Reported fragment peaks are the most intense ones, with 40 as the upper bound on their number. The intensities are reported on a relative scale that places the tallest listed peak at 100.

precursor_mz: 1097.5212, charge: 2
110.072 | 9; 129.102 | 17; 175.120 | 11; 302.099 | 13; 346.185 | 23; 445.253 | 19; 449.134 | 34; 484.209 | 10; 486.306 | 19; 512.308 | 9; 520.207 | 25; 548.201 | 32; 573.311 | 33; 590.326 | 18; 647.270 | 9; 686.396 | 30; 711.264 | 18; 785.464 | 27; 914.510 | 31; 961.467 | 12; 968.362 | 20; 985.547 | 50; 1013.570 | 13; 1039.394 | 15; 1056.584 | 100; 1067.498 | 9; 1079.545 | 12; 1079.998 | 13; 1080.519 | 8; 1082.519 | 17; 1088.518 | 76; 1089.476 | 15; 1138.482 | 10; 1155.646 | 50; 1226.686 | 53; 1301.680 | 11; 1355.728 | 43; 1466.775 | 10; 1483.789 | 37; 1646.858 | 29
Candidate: ADDM(ox)VYQEAVAAEVIQVNGR (very likely)
Modifications: oxidation on M4 | Chemical formula: C92H148N26O34S | Theoretical neutral mass: 2193.0372 Da | Explained intensity: 81% | Cleavages seen: 16 of 19 | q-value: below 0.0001 | From protein: Small ribosomal subunit protein eS28 (rps28e, Q6LZI8) | Residues: 2-21 | Protein's organism: Methanococcus maripaludis | Measured neutral mass: 2193.028 Da | Order not fixed by the main ion series: A1-D3, N18-G19
Annotated peaks: y10+ 1056.58, prec-H2O++ 1088.52, y12+ 1226.69, y9+ 985.55, y11+ 1155.65, y13+ 1355.73, y14+ 1483.79, b4+ 449.13, y5+ 573.31, b5+ 548.20, y8+ 914.51, y6+ 686.40, y15+ 1646.86, y7+ 785.46, a5+ 520.21, y3+ 346.19, b8+ 968.36, y4+ 445.25, b6+ 711.26, b9+ 1039.39, b3+ 302.10, y1+ 175.12, b10+ 1138.48, y14-NH3+ 1466.78, b6-CH4SO+ 647.27

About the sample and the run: Species listed for the study: Nitratidesulfovibrio vulgaris str. Hildenborough and Methanococcus maripaludis S2. Conditions of this sample: treatment: monoculture; material: whole cells; medium: CCMA medium, anaerobic, 37 °C; time: stationary phase. Protein digestion was performed with trypsin. MS instrument: Orbitrap Exploris 480 | fragmentation: HCD.